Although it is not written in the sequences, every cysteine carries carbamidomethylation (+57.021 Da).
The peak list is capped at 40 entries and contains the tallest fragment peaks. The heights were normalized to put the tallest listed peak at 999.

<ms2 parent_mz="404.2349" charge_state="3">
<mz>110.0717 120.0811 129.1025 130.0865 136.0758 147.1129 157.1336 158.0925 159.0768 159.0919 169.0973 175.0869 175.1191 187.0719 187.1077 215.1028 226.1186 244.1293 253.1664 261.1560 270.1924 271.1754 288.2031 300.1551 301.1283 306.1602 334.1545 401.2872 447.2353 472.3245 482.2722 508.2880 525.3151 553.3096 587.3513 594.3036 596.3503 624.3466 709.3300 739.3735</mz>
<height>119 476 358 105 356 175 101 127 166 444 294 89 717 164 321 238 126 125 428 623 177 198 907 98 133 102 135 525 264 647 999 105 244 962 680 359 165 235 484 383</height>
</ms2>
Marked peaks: y1 +R at 175.1191 | y2 +L at 288.2031 | y3 +L at 401.2872 | y4 +A at 472.3245 | y5 +D at 587.3513 | b2 +LR at 270.1924 | b4 +PD at 482.2722 | b5 +A at 553.3096 | b6 +A at 624.3466 | b7 +D at 739.3735 | y1-NH3 at 158.0925 | y2-NH3 at 271.1754 | b2-NH3 at 253.1664 | a5 at 525.3151 | a6 at 596.3503 | int(DA-CO) at 159.0768 | int(DA) at 187.0719 | int(DAL) at 300.1551
Potential peptides:
1. LRPDAADALLR | 99%
PTMs: none
Precursor error: -0.1 ppm
Bonds covered: 8 of 10
Measured neutral mass: 1209.683 Da
Order taken from the database: L1-R2, P3-D4

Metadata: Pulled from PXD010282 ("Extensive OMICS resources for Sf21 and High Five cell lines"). Species in the dataset: Spodoptera frugiperda and Trichoplusia ni. The peptides result from digestion with trypsin. These are deconvoluted peaks, so an ion of higher charge, the precursor included, can appear at its 1+ m/z.